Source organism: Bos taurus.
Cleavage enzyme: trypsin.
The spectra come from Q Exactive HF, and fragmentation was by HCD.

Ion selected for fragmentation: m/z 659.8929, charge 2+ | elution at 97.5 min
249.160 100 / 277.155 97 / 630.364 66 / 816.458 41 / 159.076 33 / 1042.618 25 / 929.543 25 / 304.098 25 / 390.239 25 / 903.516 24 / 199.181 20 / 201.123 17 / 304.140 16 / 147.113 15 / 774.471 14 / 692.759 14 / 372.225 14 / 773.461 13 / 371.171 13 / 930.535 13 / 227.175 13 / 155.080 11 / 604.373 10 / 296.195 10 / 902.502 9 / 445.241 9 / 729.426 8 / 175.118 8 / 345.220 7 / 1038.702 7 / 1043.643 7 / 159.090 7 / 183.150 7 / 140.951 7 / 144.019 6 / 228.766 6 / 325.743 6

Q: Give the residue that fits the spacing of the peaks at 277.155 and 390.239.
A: The interval measures 113.084 and matches leucine or isoleucine (L/I), residue mass 113.084.

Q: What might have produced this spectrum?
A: YLLLSVPSWIK (confidence 99%)

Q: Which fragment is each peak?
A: y1 at 147.113, imm. W at 159.090, internal LL-28 at 199.181, internal LS at 201.123, internal LL at 227.175, a2 at 249.160, b2 at 277.155, internal PSW at 371.171, b3-18 at 372.225, b3 at 390.239, y5 at 630.364, y6 at 729.426, y7 at 816.458, y8 at 929.543, y9 at 1042.618

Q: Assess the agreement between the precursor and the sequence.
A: That is an error of +1.2 ppm, since the calculated m/z is 659.8921.

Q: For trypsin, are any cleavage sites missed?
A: No site was missed.

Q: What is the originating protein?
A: Focadhesin (FOCAD, A0A3Q1MN26), residues 1525 to 1535; it is shared, with other genes numbering 1.

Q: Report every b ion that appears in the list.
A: b2 and b3.